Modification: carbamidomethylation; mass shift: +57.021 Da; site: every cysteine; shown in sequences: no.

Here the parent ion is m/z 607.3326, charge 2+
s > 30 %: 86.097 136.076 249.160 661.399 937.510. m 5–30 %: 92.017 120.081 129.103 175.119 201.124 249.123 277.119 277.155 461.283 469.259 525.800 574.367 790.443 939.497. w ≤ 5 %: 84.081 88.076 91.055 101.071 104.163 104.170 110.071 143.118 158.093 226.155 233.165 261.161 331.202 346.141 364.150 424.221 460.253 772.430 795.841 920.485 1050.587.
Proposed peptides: {"YIFESIGTKR": "high, 99%"}
Calculated mass: 1212.6503 Da | Intensity explained: 91% | Backbone bonds with an ion: 7 of 9 | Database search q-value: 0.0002 | Observed mass: 1212.651 Da
Ion assignments:
175.119	y1 +R
461.283	y4 +GTK
574.367	y5 +I
661.399	y6 +S
331.202	y6^2+
790.443	y7 +E
937.510	y8 +F
469.259	y8^2+
1050.587	y9 +I
525.800	y9^2+
277.155	b2 +YI
424.221	b3 +F
158.093	y1-17
772.430	y7-18
920.485	y8-17
460.253	y8-18^2+
249.160	a2
201.124	internal SI
233.165	internal IF-28
249.123	internal FE-28
261.161	internal IF
277.119	internal FE
346.141	internal FES-18
364.150	internal FES
84.081	Imm-K-17
86.097	Imm-L/I
120.081	Imm-F
136.076	Imm-Y

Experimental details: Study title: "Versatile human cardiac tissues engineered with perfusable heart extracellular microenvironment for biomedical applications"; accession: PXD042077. Organism(s): Sus scrofa domesticus. Decellularized porcine heart extracellular matrix (HEM) hydrogel, used as a scaffold for engineered human cardiac tissues, was profiled by bottom-up proteomics. The design tests reproducibility across production batches from one donor (A#1–A#3) and across different donor hearts (A, B, C). Sample conditions: material: decellularized heart extracellular matrix hydrogel. The proteins were cleaved with trypsin. Fragment spectra were generated by HCD and measured on Q Exactive HF.